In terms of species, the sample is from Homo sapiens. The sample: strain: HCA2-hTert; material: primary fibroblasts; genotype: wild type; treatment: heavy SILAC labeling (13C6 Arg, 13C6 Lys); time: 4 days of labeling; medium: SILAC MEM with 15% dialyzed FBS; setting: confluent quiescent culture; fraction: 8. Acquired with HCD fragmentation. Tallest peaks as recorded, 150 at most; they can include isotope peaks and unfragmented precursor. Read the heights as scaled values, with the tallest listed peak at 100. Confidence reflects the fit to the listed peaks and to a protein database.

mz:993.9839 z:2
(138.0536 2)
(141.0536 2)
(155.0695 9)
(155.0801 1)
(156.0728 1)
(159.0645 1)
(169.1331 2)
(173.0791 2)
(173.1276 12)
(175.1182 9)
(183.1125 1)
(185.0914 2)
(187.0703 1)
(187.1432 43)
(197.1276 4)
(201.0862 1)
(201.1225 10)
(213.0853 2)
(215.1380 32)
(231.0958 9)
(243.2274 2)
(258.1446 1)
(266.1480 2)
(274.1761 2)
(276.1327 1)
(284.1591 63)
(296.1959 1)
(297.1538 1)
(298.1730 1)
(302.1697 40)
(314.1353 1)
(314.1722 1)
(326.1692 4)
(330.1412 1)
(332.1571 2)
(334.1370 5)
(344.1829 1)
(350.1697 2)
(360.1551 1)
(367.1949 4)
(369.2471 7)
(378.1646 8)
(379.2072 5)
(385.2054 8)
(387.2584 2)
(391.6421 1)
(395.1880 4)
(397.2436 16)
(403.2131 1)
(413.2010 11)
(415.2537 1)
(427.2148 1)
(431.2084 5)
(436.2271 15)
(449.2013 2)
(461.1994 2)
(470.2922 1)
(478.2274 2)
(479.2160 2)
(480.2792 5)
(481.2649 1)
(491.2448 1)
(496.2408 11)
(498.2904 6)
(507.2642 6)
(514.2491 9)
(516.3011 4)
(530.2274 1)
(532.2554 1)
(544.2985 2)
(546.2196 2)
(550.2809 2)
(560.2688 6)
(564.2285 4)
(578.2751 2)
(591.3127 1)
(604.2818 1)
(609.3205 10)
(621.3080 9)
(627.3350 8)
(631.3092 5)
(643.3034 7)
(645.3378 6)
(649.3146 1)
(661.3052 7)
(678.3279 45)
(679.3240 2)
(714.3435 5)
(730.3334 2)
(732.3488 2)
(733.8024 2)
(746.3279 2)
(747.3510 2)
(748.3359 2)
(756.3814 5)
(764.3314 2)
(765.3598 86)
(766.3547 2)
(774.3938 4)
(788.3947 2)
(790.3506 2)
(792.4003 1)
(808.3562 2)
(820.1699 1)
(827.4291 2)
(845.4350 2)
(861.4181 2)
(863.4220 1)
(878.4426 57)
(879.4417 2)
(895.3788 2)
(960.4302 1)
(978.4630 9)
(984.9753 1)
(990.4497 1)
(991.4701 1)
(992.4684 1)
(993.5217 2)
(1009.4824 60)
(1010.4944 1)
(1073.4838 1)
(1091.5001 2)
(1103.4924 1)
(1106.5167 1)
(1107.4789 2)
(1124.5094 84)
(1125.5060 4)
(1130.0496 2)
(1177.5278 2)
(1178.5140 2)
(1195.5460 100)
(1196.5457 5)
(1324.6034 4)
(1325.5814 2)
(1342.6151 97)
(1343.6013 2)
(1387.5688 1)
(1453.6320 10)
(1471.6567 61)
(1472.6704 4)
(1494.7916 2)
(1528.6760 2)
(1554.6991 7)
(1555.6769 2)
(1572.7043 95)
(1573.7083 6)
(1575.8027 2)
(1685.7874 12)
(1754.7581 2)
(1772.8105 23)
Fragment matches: 175.12 = y1; 379.21 = y3; 436.23 = y4; 507.26 = y5; 621.31 = y6; 678.33 = y7; 765.36 = y8; 878.44 = y9; 1009.48 = y10; 1124.51 = y11; 1195.55 = y12; 1342.62 = y13; 1471.66 = y14; 1572.70 = y15; 1685.79 = y16; 1772.81 = y17; 215.14 = b2; 302.17 = b3; 415.25 = b4; 516.30 = b5; 645.34 = b6; 604.28 = y6-NH3; 661.31 = y7-NH3; 747.35 = y8-H2O; 748.34 = y8-NH3; 861.42 = y9-NH3; 431.21 = y9-NH3²⁺; 991.47 = y10-H2O; 496.24 = y10-H2O²⁺; 1107.48 = y11-NH3; 1177.53 = y12-H2O; 1178.51 = y12-NH3; 1324.60 = y13-H2O; 1325.58 = y13-NH3; 1554.70 = y15-H2O; 1555.68 = y15-NH3; 197.13 = b2-H2O; 284.16 = b3-H2O; 397.24 = b4-H2O; 498.29 = b5-H2O; 627.34 = b6-H2O; 774.39 = b7-H2O; 845.44 = b8-H2O; 1091.50 = b10-H2O; 187.14 = a2; 274.18 = a3; 387.26 = a4; 984.98 = prec-H2O²⁺; 173.13 = int LS-CO; 183.11 = int LS-H2O; 187.07 = int AD; 201.12 = int LS; 213.09 = int TE-H2O; 231.10 = int TE; 258.14 = int LSG; 326.17 = int ITE-H2O; 330.14 = int SGNA; 334.14 = int FAD; 344.18 = int ITE; 360.16 = int DML; 378.16 = int TEF; 449.20 = int TEFA; 491.24 = int ITEF; 879.44 = y9 iso1; 992.47 = y10-H2O iso1; 1010.49 = y10 iso1; 1125.51 = y11 iso1; 1196.55 = y12 iso1; 1472.67 = y14 iso1; 1573.71 = y15 iso1
Proposed sequence: TLSITEFADMLSGNAGGFR
How sure: 99%
Modifications: none
Chemical formula: C86H135N23O29S
Theoretical neutral mass: 1985.9517 Da
Error: +0.8 ppm
Cleavages seen: 16 of 18
Protein: Plectin (PLEC, Q15149)
Position in protein: 4363-4381
Residues the ladder does not order: T1-L2, G17-F18